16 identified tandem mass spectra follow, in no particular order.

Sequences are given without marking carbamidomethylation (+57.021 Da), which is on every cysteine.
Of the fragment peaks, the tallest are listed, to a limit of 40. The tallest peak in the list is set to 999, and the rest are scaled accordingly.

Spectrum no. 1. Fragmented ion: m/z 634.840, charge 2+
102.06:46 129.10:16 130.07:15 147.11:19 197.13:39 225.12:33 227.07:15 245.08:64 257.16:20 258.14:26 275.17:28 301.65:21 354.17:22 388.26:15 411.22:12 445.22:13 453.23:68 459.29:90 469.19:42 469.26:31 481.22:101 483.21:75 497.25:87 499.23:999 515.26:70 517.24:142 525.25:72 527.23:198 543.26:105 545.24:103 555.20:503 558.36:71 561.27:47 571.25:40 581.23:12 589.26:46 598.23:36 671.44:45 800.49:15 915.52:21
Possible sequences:
1. [Gln->pyro-Glu]-QLEDELVALQK [fairly confident, 90%]
Backbone bonds with an ion: 9 of 10
What each peak is: 102.06 imm E | 129.10 y1-H2O | 147.11 y1 | 197.13 a2 | 225.12 b2 | 257.16 y2-H2O | 258.14 y2-NH3 | 275.17 y2 | 354.17 b3 | 388.26 y3 | 459.29 y4 | 469.19 b4 | 558.36 y5 | 598.23 b5 | 671.44 y6 | 800.49 y7 | 915.52 y8

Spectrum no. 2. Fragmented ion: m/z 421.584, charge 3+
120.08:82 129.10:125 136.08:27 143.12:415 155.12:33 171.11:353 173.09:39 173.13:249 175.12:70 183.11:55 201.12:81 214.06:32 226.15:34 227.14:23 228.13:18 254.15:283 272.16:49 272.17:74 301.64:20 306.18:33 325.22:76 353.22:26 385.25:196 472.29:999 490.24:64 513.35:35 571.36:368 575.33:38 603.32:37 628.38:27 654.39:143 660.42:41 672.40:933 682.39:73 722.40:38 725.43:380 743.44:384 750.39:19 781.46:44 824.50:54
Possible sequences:
1. REGFIFKPLR [fairly confident, 90%]
Backbone bonds with an ion: 5 of 9
What each peak is: 120.08 imm F | 175.12 y1 | 385.25 y3 | 490.24 b4 | 513.35 y4 | 575.33 a5 | 603.32 b5 | 660.42 y5 | 722.40 a6 | 750.39 b6

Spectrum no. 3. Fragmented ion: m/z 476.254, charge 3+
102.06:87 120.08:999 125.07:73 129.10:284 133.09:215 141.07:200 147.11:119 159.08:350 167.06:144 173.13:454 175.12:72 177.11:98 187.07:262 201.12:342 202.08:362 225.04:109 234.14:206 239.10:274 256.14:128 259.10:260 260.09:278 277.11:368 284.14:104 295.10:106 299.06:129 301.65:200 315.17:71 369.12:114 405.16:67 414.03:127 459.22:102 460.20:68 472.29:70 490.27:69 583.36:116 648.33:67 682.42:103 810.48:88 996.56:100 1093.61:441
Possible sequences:
1. GEFPWQVHLVSK [confident, 99%]
Backbone bonds with an ion: 8 of 11
What each peak is: 102.06 imm E | 120.08 imm F | 129.10 y1-H2O | 147.11 y1 | 159.08 a2 | 187.07 b2 | 234.14 y2 | 490.27 y8-NH3 2+ | 583.36 y5 | 648.33 PWQVH internal | 682.42 y6 | 810.48 y7 | 996.56 y8 | 1093.61 y9

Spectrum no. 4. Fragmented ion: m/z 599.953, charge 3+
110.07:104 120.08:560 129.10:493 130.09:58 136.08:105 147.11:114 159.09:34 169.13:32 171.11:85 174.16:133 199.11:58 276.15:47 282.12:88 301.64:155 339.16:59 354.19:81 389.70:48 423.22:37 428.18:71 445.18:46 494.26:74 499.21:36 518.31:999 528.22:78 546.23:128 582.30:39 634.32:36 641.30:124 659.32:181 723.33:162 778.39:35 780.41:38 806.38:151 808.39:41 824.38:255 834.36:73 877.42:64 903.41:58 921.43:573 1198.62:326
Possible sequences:
1. SGHYTLFAPTNDAFEK [confident, 99%]
Backbone bonds with an ion: 12 of 15
What each peak is: 110.07 imm H | 120.08 imm F | 129.10 y1-H2O | 130.09 y1-NH3 | 136.08 imm Y | 147.11 y1 | 171.11 PT-CO internal | 199.11 PT internal | 276.15 y2 | 282.12 b3 | 423.22 y3 | 428.18 PTND internal | 445.18 b4 | 494.26 y4 | 499.21 PTNDA internal | 528.22 b5-H2O | 546.23 b5 | 641.30 b6-H2O | 659.32 b6 | 723.33 y6 | 778.39 a7 | 806.38 b7 | 824.38 y7 | 877.42 b8 | 903.41 y8-H2O | 921.43 y8

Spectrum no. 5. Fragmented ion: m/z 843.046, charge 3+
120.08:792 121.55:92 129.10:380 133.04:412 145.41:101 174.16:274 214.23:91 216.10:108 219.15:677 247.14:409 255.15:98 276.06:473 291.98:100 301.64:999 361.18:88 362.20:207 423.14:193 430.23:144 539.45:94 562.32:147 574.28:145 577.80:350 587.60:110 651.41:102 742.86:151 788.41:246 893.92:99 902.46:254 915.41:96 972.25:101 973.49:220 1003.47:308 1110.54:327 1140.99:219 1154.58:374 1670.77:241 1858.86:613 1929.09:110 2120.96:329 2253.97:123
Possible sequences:
1. VFCDFSTGETCIHANPESISQK [confident, 99%]
Backbone bonds with an ion: 12 of 21
Species: Xenopus laevis
What each peak is: 120.08 imm F | 129.10 y1-H2O | 133.04 imm C(cam) | 216.10 SQ internal | 219.15 a2 | 247.14 b2 | 276.06 CD internal | 362.20 y3 | 423.14 FCD internal | 562.32 y5 | 742.86 y13 2+ | 788.41 y7 | 902.46 y8 | 973.49 y9 | 1003.47 y18 2+ | 1110.54 y10 | 1140.99 y20 2+ | 1670.77 y15 | 1858.86 y17 | 2120.96 y19

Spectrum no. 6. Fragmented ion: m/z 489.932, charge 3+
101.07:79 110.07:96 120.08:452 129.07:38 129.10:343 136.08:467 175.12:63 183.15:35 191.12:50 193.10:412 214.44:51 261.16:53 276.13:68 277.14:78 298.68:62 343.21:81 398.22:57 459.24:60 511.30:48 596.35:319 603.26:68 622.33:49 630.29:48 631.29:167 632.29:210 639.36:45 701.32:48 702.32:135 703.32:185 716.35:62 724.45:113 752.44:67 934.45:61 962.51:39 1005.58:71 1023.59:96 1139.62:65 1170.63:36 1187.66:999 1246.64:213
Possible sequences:
1. TDKEEIIQLHNK [fairly confident, 90%]
Backbone bonds with an ion: 6 of 11
Species: Xenopus laevis
What each peak is: 101.07 imm Q | 110.07 imm H | 129.10 y1-H2O | 261.16 y2 | 398.22 y3 | 511.30 y4 | 603.26 b5 | 622.33 y5-NH3 | 639.36 y5 | 716.35 b6 | 752.44 y6

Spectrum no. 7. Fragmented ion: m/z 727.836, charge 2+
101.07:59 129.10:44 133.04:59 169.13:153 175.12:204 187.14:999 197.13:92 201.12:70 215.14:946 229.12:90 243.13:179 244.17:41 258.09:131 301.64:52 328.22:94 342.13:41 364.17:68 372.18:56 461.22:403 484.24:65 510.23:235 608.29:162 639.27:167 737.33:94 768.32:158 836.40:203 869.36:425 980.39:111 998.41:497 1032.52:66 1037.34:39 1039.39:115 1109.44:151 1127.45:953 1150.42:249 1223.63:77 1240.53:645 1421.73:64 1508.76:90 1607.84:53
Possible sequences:
1. TLIEETEEGYDR [confident, 99%]
Backbone bonds with an ion: 8 of 11
Species: Xenopus laevis
What each peak is: 175.12 y1 | 187.14 a2 | 197.13 b2-H2O | 215.14 b2 | 243.13 IE internal | 328.22 b3 | 372.18 IEE internal | 510.23 y4 | 639.27 y5 | 768.32 y6 | 869.36 y7 | 980.39 y8-H2O | 998.41 y8 | 1109.44 y9-H2O | 1127.45 y9 | 1240.53 y10

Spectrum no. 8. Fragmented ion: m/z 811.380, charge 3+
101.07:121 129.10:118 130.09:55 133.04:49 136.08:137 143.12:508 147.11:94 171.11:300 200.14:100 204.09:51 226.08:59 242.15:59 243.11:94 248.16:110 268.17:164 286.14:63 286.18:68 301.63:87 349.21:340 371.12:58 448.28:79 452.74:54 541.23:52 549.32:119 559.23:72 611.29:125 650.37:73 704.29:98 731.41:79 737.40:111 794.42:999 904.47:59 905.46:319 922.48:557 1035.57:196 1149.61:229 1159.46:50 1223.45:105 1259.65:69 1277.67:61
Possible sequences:
1. AVDDGTYTCTAQNLQGSTTVTTK [confident, 99%]
Backbone bonds with an ion: 15 of 22
Species: Xenopus laevis
What each peak is: 101.07 imm Q | 129.10 y1-H2O | 130.09 y1-NH3 | 133.04 imm C(cam) | 136.08 imm Y | 143.12 a2 | 147.11 y1 | 171.11 b2 | 242.15 LQ internal | 243.11 QN internal | 248.16 y2 | 286.14 b3 | 349.21 y3 | 448.28 y4 | 452.74 y9-H2O 2+ | 541.23 b6-H2O | 549.32 y5 | 559.23 b6 | 650.37 y6 | 704.29 b7-H2O | 737.40 y7 | 794.42 y8 | 904.47 y9-H2O | 905.46 y9-NH3 | 922.48 y9 | 1035.57 y10 | 1149.61 y11 | 1259.65 y12-H2O | 1277.67 y12

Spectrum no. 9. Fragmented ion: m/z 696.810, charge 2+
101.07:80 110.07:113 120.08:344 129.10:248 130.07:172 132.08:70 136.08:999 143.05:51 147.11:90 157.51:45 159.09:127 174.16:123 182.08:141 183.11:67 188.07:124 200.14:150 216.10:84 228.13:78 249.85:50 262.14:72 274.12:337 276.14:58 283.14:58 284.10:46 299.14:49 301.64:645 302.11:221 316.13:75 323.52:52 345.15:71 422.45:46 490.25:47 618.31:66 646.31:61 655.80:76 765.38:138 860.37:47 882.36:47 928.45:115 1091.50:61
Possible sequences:
1. DWYYFQVEDK [confident, 99%]
Backbone bonds with an ion: 7 of 9
What each peak is: 101.07 imm Q | 120.08 imm F | 129.10 y1-H2O | 136.08 imm Y | 147.11 y1 | 159.09 imm W | 200.14 QV-CO internal | 228.13 QV internal | 262.14 y2 | 274.12 a2 | 276.14 FQ internal | 284.10 b2-H2O | 302.11 b2 | 490.25 y4 | 618.31 y5 | 765.38 y6 | 928.45 y7 | 1091.50 y8

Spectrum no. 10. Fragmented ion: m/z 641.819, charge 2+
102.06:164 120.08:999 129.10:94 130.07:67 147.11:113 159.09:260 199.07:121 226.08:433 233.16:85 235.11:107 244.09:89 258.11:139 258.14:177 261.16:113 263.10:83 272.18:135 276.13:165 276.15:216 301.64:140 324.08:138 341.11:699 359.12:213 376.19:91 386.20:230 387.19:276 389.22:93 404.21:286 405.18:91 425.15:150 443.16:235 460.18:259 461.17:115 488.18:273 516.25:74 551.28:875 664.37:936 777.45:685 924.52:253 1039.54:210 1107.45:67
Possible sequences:
1. ENDFLLFQEK [confident, 99%]
Backbone bonds with an ion: 8 of 9
Species: Xenopus laevis
What each peak is: 102.06 a1 | 120.08 imm F | 129.10 y1-H2O | 147.11 y1 | 226.08 b2-H2O | 233.16 FL-CO internal | 235.11 DF-CO internal | 244.09 b2 | 258.11 QE internal | 258.14 y2-H2O | 261.16 FL internal | 263.10 DF internal | 276.13 FQ internal | 276.15 y2 | 341.11 b3-H2O | 359.12 b3 | 376.19 DFL internal | 386.20 y3-H2O | 387.19 y3-NH3 | 389.22 LFQ internal | 404.21 y3 | 405.18 FQE internal | 488.18 b4-H2O | 551.28 y4 | 664.37 y5 | 777.45 y6 | 924.52 y7 | 1039.54 y8

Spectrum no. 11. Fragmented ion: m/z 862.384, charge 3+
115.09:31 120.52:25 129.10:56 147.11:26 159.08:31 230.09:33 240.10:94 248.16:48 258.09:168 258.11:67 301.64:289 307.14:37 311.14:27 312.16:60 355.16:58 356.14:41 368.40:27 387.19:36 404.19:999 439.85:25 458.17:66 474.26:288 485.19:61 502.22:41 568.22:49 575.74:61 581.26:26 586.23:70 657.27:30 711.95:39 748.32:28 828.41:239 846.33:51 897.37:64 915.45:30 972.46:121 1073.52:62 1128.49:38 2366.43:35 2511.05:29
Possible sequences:
1. EQAPEEETPVDESATGSPQEPETK [fairly confident, 90%]
Backbone bonds with an ion: 8 of 23
What each peak is: 129.10 y1-H2O | 147.11 y1 | 240.10 b2-H2O | 248.16 y2 | 258.11 b2 | 311.14 b3-H2O | 312.16 PVD internal | 355.16 PQE internal | 356.14 PEE internal | 474.26 y4 | 485.19 PEEE internal | 581.26 PQEPE internal | 586.23 PEEET internal | 828.41 y7 | 915.45 y8 | 972.46 y9 | 1073.52 y10

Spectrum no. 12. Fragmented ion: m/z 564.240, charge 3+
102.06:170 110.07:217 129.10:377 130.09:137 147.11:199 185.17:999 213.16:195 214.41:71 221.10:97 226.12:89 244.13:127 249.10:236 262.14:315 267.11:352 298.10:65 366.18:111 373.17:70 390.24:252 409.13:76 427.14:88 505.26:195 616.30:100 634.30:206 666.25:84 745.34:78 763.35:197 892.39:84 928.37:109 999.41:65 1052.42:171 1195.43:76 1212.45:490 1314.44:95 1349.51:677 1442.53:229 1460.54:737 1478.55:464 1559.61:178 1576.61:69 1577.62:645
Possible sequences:
1. LVEHCCEEEDKDK [confident, 99%]
Backbone bonds with an ion: 12 of 12
What each peak is: 102.06 imm E | 110.07 imm H | 129.10 y1-H2O | 130.09 y1-NH3 | 147.11 y1 | 185.17 a2 | 213.16 b2 | 244.13 y2-H2O | 249.10 EH-H2O internal | 262.14 y2 | 267.11 EH internal | 298.10 HC internal | 366.18 VEH internal | 373.17 y6-H2O 2+ | 390.24 y3 | 409.13 EHC-H2O internal | 427.14 EHC internal | 505.26 y4 | 616.30 y5-H2O | 634.30 y5 | 666.25 y10-H2O 2+ | 745.34 y6-H2O | 763.35 y6 | 892.39 y7 | 928.37 b7 | 1052.42 y8 | 1195.43 y9-NH3 | 1212.45 y9 | 1349.51 y10 | 1460.54 y11-H2O | 1478.55 y11 | 1559.61 y12-H2O | 1577.62 y12

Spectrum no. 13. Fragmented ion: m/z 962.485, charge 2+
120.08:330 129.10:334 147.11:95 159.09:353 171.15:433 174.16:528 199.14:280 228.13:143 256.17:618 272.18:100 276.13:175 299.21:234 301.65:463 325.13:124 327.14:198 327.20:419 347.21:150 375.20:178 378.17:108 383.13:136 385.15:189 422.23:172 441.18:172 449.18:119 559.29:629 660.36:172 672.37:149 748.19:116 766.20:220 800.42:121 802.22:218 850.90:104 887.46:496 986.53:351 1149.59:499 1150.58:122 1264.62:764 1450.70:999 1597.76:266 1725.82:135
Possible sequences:
1. VVGAFWDYVSQLHSSTK [confident, 99%]
Backbone bonds with an ion: 13 of 16
What each peak is: 120.08 imm F | 129.10 y1-H2O | 147.11 y1 | 159.09 imm W | 171.15 a2 | 199.14 b2 | 228.13 VGA internal | 256.17 b3 | 276.13 GAF internal | 299.21 a4 | 327.20 b4 | 375.20 VGAF internal | 422.23 y4 | 449.18 FWD internal | 559.29 y5 | 660.36 b6 | 672.37 y6 | 800.42 y7 | 887.46 y8 | 986.53 y9 | 1149.59 y10 | 1264.62 y11 | 1450.70 y12 | 1597.76 y13 | 1725.82 y15

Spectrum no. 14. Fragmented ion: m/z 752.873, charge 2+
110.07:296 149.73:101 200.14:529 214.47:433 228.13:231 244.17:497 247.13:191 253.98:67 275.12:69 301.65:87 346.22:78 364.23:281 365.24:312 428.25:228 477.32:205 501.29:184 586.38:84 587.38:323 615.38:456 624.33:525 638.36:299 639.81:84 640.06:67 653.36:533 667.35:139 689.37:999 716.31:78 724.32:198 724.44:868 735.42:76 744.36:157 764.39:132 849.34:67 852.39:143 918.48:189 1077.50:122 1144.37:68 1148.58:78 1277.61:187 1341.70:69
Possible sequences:
1. NIEETHQPQPSPK [confident, 99%]
Backbone bonds with an ion: 7 of 12
What each peak is: 110.07 imm H | 200.14 a2 | 228.13 b2 | 244.17 y2 | 428.25 y4 | 653.36 y6 | 724.32 b6 | 744.36 parent-NH3 2+ | 764.39 y7-NH3 | 852.39 b7 | 918.48 y8 | 1077.50 b9 | 1148.58 y10 | 1277.61 y11

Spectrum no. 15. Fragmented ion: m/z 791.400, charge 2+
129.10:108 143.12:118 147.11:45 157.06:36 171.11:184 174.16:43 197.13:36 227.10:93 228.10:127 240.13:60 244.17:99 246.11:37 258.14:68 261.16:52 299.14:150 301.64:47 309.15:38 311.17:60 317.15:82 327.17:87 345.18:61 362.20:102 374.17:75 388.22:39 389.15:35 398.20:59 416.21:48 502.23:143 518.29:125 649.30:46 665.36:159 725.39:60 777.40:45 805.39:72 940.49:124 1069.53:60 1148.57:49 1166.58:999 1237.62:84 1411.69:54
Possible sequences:
1. VASSAPEFQFGVTNK [confident, 99%]
Backbone bonds with an ion: 11 of 14
What each peak is: 129.10 y1-H2O | 143.12 a2 | 147.11 y1 | 171.11 b2 | 227.10 PE internal | 228.10 ASS-H2O internal | 240.13 b3-H2O | 246.11 ASS internal | 258.14 b3 | 261.16 y2 | 317.15 ASSA internal | 327.17 b4-H2O | 345.18 b4 | 362.20 y3 | 374.17 PEF internal | 388.22 a5 | 398.20 b5-H2O | 416.21 b5 | 502.23 PEFQ internal | 518.29 y5 | 649.30 PEFQF internal | 665.36 y6 | 940.49 y8 | 1069.53 y9 | 1148.57 y10-H2O | 1166.58 y10 | 1237.62 y11 | 1411.69 y13

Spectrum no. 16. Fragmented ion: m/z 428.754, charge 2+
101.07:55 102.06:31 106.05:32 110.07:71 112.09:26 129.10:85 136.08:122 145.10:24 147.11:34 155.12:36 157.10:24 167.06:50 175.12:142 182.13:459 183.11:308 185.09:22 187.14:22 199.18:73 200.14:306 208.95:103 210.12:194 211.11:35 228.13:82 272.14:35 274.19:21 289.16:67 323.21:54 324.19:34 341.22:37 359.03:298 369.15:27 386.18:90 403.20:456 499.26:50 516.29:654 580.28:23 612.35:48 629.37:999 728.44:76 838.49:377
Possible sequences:
1. QVLLNNR [confident, 99%]
Backbone bonds with an ion: 6 of 6
What each peak is: 101.07 a1 | 112.09 imm R-NH3 | 175.12 y1 | 200.14 a2 | 210.12 b2-H2O | 211.11 b2-NH3 | 228.13 b2 | 272.14 y2-NH3 | 289.16 y2 | 323.21 b3-H2O | 324.19 b3-NH3 | 341.22 b3 | 386.18 y3-NH3 | 403.20 y3 | 499.26 y4-NH3 | 516.29 y4 | 612.35 y5-NH3 | 629.37 y5 | 728.44 y6

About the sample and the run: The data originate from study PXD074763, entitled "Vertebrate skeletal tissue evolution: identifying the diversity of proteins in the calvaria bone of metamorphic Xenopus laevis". Material from Xenopus laevis was analysed. Stage NF60 calvaria cleaned with collagenase/trypsin and dried, chondroitinase-treated, then extracted sequentially with 4 M guanidine (E1) and 0.5 M EDTA (E2). SP3 cleanup and trypsin digestion, reversed-phase nanoLC on UltiMate 3000 with Q Exactive HF-X, HCD. Proteins were cut into peptides with trypsin. Acquisition instrument: Q Exactive HF-X. Processing: isotope clusters collapsed and converted to charge 1; other peaks left as measured.